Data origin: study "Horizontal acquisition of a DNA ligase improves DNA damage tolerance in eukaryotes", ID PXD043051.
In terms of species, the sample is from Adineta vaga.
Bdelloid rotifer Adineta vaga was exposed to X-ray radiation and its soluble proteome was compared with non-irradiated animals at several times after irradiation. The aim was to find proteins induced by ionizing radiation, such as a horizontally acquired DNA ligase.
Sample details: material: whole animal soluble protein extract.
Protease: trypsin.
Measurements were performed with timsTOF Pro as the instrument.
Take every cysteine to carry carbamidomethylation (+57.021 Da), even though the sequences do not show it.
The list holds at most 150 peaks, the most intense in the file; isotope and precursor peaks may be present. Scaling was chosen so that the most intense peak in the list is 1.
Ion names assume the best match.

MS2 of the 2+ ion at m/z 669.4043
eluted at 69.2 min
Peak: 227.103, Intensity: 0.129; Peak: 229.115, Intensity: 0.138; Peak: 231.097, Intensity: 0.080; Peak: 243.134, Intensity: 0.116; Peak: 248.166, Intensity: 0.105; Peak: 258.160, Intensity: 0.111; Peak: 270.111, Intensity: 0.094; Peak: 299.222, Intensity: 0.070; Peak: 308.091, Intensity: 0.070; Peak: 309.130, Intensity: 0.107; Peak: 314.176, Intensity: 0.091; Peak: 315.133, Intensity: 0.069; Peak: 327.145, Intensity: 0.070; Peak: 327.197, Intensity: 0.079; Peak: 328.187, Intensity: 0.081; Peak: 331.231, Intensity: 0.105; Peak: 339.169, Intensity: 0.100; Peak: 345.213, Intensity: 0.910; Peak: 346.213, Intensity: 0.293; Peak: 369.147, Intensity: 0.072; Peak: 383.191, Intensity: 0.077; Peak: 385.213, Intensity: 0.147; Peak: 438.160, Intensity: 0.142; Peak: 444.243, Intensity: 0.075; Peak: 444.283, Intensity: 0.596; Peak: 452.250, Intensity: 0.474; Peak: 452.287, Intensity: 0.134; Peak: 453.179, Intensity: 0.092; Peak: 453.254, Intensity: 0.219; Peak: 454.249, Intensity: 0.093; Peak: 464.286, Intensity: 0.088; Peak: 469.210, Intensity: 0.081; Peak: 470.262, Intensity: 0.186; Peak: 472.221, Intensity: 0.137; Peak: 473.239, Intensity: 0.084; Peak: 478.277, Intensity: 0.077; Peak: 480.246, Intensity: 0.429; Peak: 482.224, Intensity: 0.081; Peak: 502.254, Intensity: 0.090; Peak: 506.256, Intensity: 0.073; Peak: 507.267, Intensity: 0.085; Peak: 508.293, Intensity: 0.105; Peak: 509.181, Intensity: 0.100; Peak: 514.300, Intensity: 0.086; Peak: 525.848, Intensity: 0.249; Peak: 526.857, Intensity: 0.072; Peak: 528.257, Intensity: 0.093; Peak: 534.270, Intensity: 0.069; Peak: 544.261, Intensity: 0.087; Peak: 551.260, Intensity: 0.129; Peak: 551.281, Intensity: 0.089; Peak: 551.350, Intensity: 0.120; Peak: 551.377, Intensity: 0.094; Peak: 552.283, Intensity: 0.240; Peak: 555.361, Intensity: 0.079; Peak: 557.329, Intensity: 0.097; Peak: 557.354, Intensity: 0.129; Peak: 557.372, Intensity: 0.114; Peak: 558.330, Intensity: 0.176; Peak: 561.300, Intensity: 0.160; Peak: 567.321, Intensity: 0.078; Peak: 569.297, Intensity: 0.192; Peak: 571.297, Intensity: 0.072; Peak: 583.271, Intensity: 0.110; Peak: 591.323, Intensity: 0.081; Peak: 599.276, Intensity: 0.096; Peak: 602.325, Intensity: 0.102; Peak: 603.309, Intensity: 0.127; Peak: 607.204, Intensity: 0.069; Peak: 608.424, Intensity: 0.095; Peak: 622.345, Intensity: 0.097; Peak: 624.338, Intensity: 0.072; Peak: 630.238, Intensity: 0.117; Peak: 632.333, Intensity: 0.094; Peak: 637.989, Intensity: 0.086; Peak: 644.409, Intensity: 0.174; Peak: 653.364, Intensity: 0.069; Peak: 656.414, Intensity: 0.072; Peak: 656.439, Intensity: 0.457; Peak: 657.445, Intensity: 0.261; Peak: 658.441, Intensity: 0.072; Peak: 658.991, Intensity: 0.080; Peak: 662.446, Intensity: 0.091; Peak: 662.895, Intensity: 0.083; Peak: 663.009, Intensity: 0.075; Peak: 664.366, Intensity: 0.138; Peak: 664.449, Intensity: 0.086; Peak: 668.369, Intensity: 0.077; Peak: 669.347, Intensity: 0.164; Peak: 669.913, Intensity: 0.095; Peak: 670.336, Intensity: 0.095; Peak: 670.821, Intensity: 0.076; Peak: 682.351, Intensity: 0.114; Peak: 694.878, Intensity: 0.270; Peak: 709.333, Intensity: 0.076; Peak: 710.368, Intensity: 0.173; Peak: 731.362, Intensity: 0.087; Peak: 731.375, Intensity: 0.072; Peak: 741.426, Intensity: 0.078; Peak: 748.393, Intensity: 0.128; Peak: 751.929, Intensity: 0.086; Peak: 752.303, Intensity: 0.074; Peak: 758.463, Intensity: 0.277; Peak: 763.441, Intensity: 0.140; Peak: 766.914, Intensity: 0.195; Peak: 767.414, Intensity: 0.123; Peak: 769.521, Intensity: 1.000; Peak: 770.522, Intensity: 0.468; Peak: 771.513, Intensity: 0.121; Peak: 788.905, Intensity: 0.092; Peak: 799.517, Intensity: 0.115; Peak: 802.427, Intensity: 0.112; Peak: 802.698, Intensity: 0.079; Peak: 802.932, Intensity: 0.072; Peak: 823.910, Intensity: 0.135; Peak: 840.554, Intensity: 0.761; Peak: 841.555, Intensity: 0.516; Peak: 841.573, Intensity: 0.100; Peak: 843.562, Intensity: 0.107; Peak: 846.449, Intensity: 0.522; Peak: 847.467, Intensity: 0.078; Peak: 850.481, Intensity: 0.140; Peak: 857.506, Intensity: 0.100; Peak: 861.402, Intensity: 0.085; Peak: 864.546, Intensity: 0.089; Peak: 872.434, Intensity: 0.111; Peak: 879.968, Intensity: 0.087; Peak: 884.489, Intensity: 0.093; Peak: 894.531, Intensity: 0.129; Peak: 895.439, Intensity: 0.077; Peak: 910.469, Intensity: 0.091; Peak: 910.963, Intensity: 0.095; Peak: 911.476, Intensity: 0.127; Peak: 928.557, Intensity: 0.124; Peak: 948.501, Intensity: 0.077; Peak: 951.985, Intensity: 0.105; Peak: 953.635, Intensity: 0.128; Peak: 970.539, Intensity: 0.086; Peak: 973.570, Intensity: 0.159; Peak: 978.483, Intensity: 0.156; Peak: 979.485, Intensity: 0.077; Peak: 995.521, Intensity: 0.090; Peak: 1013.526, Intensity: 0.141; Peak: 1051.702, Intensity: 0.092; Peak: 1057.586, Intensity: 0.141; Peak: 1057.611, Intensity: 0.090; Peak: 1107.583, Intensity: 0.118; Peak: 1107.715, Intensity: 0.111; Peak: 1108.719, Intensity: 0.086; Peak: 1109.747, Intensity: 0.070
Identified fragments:
- 248.17: y2
- 345.21: y3
- 444.28: y4
- 557.37: y5
- 656.44: y6
- 769.52: y7
- 840.55: y8
- 953.64: y9
- 525.85: y10^2+
- 1107.72: y11
- 231.10: b2
- 569.30: b6
- 894.53: b9
- 327.20: y3-18
- 328.19: y3-17
- 270.11: b3-18
- 480.25: b5-18
- 551.28: b6-18
- 664.37: b7-18
- 763.44: b8-18
- 346.21: y3 isotope
- 657.45: y6 isotope
- 770.52: y7 isotope
- 841.56: y8 isotope
- 1108.72: y11 isotope
Assignment: ETGPIAIVLVPTK
Match probability: 0.99
Lower-ranked matches: none
Modifications: none; Chemical formula: C62H108N14O18; Mass error: -1.9 ppm; Share of listed intensity explained: 35%; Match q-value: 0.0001; Residues the ladder does not order: E1-T2, T12-K13